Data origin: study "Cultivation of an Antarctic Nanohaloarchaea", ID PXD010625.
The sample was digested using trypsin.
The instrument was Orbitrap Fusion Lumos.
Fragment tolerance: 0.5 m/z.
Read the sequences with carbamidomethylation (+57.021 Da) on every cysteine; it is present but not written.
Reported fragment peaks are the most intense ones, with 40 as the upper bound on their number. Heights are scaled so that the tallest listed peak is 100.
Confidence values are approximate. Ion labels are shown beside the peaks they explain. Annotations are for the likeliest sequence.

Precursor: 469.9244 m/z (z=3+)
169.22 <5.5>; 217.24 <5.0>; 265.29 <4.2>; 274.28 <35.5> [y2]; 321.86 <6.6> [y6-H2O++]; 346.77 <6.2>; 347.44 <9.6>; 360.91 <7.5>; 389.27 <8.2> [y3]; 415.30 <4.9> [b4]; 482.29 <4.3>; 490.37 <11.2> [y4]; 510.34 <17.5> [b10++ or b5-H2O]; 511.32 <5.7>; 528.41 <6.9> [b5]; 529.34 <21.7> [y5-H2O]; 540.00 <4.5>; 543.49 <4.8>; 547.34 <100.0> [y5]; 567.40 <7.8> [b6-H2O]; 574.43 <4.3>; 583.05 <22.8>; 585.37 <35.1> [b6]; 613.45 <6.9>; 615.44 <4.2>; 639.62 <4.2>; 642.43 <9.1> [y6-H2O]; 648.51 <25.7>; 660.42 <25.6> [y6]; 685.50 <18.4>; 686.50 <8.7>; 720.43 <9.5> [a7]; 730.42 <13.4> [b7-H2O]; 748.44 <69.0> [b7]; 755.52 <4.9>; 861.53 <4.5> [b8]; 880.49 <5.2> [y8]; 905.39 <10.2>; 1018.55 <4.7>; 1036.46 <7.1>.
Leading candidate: KTQGIGYLGTDVR
Confidence in the match: firm
Mods: none; Theoretical neutral mass: 1406.7518 Da; Mass error: -0.3 ppm; Bonds covered: 8 of 12; Precursor neutral mass: 1406.751 Da